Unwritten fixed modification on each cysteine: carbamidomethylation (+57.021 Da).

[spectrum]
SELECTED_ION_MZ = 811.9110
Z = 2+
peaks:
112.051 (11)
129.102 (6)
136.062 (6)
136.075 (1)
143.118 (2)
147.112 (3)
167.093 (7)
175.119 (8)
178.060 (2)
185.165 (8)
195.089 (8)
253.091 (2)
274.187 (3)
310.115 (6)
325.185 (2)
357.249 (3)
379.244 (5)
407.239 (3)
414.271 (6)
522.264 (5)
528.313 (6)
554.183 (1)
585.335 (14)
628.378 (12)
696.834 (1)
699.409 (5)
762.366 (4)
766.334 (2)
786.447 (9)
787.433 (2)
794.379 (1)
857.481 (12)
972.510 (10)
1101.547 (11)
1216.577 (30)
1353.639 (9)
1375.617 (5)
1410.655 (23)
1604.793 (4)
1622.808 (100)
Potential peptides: {"VIGHDEDASAPTGVVR": "secure, 99%"}
PTMs: none; Chemical formula: C68H111N21O25; Theoretical neutral mass: 1621.8060 Da; Mass error: +0.9 ppm; Share of listed intensity explained: 79%; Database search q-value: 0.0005; Precursor neutral mass: 1621.807 Da; Order not fixed by the main ion series: P11-V14
Marked peaks: y1 = 175.119; y2 = 274.187; y6 = 628.378; y7 = 699.409; y8 = 786.447; y9 = 857.481; y10 = 972.510; y11 = 1101.547; y12 = 1216.577; y13 = 1353.639; y14 = 1410.655; y15++ = 762.366; b4 = 407.239; b5 = 522.264; b7 = 766.334; y14-H2O++ = 696.834; a2 = 185.165; a4 = 379.244; p = 1622.808; int(GH-CO) = 167.093; int(GH) = 195.089; int(HD) = 253.091; int(GHD) = 310.115

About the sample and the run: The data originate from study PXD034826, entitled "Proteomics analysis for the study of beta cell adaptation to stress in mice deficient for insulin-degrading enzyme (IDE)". Taxon: Mus musculus. Sample conditions: strain: NOD; material: pancreatic islets. The proteins underwent trypsin digestion. Spectrometer: timsTOF. Fragments with a clear isotope pattern were recalculated as singly charged ions.